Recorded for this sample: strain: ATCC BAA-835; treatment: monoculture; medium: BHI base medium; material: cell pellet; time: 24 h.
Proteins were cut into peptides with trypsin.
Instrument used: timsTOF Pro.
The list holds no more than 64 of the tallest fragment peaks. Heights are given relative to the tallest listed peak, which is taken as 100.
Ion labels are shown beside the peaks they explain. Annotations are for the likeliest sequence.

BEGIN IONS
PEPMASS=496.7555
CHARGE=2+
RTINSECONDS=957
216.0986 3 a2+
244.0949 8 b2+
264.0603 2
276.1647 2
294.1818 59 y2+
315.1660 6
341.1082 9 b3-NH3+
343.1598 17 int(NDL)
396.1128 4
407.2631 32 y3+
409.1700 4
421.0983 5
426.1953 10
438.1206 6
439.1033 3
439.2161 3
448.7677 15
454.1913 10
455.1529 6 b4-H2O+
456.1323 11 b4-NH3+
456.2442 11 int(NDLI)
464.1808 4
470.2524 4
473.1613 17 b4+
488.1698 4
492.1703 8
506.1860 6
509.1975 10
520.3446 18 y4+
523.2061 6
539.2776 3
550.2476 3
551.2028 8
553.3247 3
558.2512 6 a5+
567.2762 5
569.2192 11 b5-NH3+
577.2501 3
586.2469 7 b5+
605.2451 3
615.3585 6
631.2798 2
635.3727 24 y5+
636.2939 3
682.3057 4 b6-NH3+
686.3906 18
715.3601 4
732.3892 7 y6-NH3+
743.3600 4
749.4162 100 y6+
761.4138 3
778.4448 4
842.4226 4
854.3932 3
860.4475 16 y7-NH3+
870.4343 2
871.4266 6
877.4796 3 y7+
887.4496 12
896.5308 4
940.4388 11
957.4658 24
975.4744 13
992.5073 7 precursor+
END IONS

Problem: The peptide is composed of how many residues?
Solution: 8 residues long.

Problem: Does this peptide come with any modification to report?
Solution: No reportable modification.

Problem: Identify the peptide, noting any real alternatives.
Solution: DQNDLIFK - very high, 99%

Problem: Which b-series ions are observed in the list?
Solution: b2, b4 and b5.

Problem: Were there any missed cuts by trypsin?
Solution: It has none.

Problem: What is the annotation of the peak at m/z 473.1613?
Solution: m/z 473.1613 is labelled b4+, which refers to the first 4 residues (DQND), charge 1+.